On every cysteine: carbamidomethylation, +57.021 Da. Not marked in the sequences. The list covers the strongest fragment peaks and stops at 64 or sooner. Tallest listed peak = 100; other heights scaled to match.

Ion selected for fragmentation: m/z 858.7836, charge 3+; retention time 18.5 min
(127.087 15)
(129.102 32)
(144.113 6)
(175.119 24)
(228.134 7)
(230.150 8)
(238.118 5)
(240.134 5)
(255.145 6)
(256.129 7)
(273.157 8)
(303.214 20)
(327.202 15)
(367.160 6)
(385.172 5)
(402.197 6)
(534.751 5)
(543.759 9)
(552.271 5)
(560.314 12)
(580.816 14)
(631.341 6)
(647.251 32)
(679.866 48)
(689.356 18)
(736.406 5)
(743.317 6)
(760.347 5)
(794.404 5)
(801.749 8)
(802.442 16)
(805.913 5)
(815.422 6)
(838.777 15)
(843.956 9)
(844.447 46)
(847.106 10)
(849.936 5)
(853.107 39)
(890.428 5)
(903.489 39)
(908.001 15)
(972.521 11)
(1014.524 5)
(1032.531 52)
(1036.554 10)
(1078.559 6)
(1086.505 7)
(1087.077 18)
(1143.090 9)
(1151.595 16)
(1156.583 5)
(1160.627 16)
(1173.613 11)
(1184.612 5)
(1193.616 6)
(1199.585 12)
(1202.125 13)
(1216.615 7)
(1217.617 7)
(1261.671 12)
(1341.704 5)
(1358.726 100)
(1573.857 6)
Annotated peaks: y11 at 1358.73, y8 at 1032.53, y11(2+) at 679.87, prec-NH3(3+) at 853.11, y7 at 903.49, y1 at 175.12, y2 at 303.21, y5 at 689.36, y18(2+) at 1087.08, y19(2+) at 1151.60, y6 at 802.44, y9 at 1160.63, y15(2+) at 908.00, int. PTK at 327.20, y9(2+) at 580.82, y20(2+) at 1202.13, y10 at 1261.67, y4 at 560.31, b10-NH3 at 1199.59, y16(2+) at 972.52, y17(2+) at 1036.55, y19-NH3(2+) at 1143.09, y14(2+) at 843.96, b9-NH3(2+) at 543.76, b2 at 273.16, int. TK at 230.15, y20(3+) at 801.75, b10+i at 1217.62, b9-NH3 at 1086.51, b10 at 1216.62, b2-NH3 at 256.13, a1 at 144.11, y18-NH3(2+) at 1078.56, b3 at 402.20, b2-H2O at 255.15, y20-NH3(2+) at 1193.62, b6-NH3 at 743.32, y10(2+) at 631.34, y11-NH3 at 1341.70, b3-NH3 at 385.17, b9(2+) at 552.27, y12(2+) at 736.41, y8-H2O at 1014.52, b6 at 760.35
Top candidate: (+43.01)-KTETQEKNTLPTKETIEQEKR
Reliability: confident, 99%
Elemental formula: C107H184N32O41 | Bonds covered: 18 of 20 | Protein match: Thymosin beta-10 (TMSB10, P63313) | Organism: Homo sapiens | Observed mass: 2573.329 Da | Order not fixed by the main ion series: N8-T9, Q18-E19

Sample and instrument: Sample: Homo sapiens. The sample: clinical group: histologically normal; time: adult; material: natural killer cells; extract: basic reversed-phase peptide fractionation; method: basic reversed-phase fractionation, LTQ Orbitrap Elite; fraction: 01. Cleaved with trypsin. Fragmented using HCD.